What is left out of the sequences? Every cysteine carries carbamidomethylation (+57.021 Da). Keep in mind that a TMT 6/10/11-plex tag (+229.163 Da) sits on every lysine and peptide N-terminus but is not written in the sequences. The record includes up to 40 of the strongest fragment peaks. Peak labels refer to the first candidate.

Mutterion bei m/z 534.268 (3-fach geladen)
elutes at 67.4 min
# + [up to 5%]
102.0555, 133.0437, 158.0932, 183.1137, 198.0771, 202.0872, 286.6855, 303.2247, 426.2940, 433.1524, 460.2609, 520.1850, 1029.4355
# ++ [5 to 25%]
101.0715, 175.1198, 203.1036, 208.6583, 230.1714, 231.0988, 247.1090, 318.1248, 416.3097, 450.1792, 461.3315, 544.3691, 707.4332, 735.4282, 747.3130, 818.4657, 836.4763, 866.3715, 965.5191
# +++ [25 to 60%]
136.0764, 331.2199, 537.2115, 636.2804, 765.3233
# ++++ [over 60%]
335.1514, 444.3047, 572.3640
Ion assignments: 175.1198 [y1 +R], 335.1514 [y2 +C], 450.1792 [y3 +D], 537.2115 [y4 +S], 636.2804 [y5 +V], 765.3233 [y6 +E], 866.3715 [y7 +T], 1029.4355 [y8 +Y], 331.2199 [b1 +T], 444.3047 [b2 +I], 572.3640 [b3 +Q], 735.4282 [b4 +Y], 836.4763 [b5 +T], 965.5191 [b6 +E], 158.0932 [y1-NH3], 318.1248 [y2-NH3], 433.1524 [y3-NH3], 520.1850 [y4-NH3], 747.3130 [y6-H2O], 426.2940 [b2-H2O], 818.4657 [b5-H2O], 303.2247 [a1], 416.3097 [a2], 544.3691 [a3], 707.4332 [a4], 203.1036 [internal TE-CO], 231.0988 [internal TE], 101.0715 [immonium Q], 102.0555 [immonium E], 133.0437 [immonium C(cam)], 136.0764 [immonium Y], 230.1714 [tag ion]
Top candidate: TIQYTEVSDCR (confidence 99%)
Mods: only the fixed ones
Backbone bonds with an ion: 10 of 10
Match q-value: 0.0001
Taxon: Desulfitobacterium hafniense
Precursor neutral mass: 1599.782 Da

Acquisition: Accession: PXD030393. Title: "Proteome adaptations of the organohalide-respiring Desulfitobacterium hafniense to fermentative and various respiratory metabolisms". Organism of origin: Desulfitobacterium hafniense DCB-2. Experimental condition: strain: DCB-2; material: cells; extract: OFF-Gel peptide fraction; fraction: 01. The protease here was trypsin. Mass spectrometer: Orbitrap Fusion Lumos. Fragmentation method: HCD.